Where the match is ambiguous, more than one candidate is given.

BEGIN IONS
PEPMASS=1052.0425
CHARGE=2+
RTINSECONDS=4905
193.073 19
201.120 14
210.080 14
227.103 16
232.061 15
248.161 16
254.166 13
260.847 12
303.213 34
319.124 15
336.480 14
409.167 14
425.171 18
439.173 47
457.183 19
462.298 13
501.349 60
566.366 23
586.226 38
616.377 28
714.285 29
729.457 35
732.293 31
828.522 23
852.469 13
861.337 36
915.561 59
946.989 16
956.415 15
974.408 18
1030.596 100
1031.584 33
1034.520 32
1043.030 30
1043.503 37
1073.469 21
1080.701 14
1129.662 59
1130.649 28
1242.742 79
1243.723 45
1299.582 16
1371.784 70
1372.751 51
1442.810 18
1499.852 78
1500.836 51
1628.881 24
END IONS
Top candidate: GH[+15.9949]YTEGAELVDSVLDVVRK
Confidence: 0.75
Measured neutral mass: 2102.070 Da
Peak labels:
193.07	b2-H2O
303.21	y2
457.18	b4-H2O
501.35	y4
586.23	b5-H2O
616.38	y5
714.29	b7-H2O
729.46	y6
732.29	b7
828.52	y7
861.34	b8
915.56	y8
946.99	y17++
956.42	b9-H2O
974.41	b9
1030.60	y9
1043.03	prec-H2O++
1073.47	b10
1129.66	y10
1242.74	y11
1371.78	y12
1442.81	y13
1499.85	y14
1628.88	y15

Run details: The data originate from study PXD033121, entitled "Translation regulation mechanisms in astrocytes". Sampled organism(s): Mus musculus. Digestion enzyme: trypsin. Spectra were acquired by HCD fragmentation; the instrument was Q Exactive HF.